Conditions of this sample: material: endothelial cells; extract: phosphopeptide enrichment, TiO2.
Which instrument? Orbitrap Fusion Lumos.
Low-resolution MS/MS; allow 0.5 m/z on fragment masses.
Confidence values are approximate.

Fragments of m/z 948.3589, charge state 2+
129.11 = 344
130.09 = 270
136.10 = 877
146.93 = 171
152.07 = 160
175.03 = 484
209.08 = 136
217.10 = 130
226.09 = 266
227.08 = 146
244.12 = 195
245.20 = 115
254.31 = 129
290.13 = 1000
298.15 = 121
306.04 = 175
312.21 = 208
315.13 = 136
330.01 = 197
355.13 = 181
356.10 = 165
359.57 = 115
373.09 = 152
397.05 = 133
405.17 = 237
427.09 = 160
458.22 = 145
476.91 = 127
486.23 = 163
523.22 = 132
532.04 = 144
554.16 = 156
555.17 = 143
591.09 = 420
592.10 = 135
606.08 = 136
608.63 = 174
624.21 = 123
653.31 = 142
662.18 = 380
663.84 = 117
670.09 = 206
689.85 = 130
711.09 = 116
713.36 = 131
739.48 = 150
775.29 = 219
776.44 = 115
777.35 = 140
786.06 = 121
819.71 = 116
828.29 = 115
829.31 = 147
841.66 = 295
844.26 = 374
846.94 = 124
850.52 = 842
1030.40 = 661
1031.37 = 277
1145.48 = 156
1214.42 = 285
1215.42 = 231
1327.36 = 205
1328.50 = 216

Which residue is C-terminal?
Arginine [R].

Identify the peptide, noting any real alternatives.
KDELS(+79.97)DWS(+79.97)LAGEDDR, very high

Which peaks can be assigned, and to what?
{"290.13": "y2", "1030.40": "y9-H3PO4", "175.03": "y1", "591.09": "y5", "662.18": "y6", "844.26": "y8-H3PO4", "1031.37": "y9-H3PO4 M+1", "226.09": "b2-H2O", "405.17": "y3", "775.29": "y7", "244.12": "b2", "355.13": "b3-H2O", "486.23": "b4", "1145.48": "y10-H3PO4", "373.09": "b3", "458.22": "a4", "653.31": "b5 or b10^2+", "592.10": "y5 M+1", "713.36": "y12-H3PO4^2+", "776.44": "y7 M+1"}